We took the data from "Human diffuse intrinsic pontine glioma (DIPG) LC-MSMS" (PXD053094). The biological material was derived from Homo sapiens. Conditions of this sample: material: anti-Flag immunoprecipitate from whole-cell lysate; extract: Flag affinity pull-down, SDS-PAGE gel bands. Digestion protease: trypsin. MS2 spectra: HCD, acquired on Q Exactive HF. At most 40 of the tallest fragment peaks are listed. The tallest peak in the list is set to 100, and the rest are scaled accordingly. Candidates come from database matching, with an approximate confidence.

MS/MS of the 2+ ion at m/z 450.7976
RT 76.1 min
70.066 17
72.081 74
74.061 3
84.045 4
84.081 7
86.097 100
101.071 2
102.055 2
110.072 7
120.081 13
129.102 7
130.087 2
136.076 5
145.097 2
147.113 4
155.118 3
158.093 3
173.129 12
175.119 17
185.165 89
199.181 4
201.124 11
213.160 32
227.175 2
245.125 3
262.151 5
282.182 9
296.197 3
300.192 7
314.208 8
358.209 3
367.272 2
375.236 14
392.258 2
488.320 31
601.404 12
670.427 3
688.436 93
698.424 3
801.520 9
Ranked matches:
1. VLSILISR (firm)
Molecular formula: C41H77N11O11 | Monoisotopic mass: 899.5804 Da | Share of listed intensity explained: 87% | Cleavages seen: 7 of 7 | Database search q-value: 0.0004
Fragment ions: y1+ = 175.119; y2+ = 262.151; y3+ = 375.236; y4+ = 488.320; y5+ = 601.404; y6+ = 688.436; y7+ = 801.520; b2+ = 213.160; b3+ = 300.192; y1-NH3+ = 158.093; y2-NH3+ = 245.125; y3-NH3+ = 358.209; y6-H2O+ = 670.427; y7-H2O++ = 392.258; b3-H2O+ = 282.182; a2+ = 185.165; int LS-CO = 173.129; int IL-CO = 199.181; int LS = 201.124; int IL = 227.175; int LSI-H2O = 296.197; int LSI = 314.208; imm. V = 72.081; imm. L/I = 86.097